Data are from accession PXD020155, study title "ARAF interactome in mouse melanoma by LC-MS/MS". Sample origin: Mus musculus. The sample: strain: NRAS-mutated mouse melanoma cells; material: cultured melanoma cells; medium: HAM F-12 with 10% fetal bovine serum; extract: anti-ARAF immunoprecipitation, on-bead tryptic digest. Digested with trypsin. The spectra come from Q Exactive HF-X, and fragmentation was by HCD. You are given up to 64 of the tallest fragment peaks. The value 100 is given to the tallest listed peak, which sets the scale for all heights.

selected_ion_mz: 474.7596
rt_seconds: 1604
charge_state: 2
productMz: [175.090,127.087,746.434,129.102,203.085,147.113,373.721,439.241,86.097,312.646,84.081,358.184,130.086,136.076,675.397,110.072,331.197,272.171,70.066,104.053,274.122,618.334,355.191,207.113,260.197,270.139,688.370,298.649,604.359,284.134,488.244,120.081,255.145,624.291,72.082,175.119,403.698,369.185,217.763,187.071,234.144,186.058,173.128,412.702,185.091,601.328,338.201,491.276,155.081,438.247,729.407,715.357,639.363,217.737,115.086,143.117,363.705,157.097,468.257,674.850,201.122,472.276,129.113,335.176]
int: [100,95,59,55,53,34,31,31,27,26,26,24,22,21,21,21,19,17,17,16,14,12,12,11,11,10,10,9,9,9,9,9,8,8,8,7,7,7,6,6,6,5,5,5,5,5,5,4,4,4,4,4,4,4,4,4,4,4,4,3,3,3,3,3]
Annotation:
y1	147.113
y3	335.176
y4	491.276
y5	604.359
y6	675.397
y6 2+	338.201
y7	746.434
y7 2+	373.721
y8 2+	439.241
b2	203.085
b3	274.122
y1-H2O	129.102
y1-NH3	130.086
y7-NH3	729.407
a2	175.090
immonium K-NH3	84.081
immonium L/I	86.097
immonium M	104.053
immonium R	129.113
Likeliest peptide: AMAALRGMK
Certainty: firm, 99%
Modifications: none
Theoretical neutral mass: 947.5045 Da
Intensity explained: 52%
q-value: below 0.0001
Source protein: A-kinase anchoring protein 17A (Akap17a, A0AAA9WW07)
Taxon: Mus musculus
Precursor neutral mass: 947.505 Da
Residues whose order the peaks leave open: G7-M8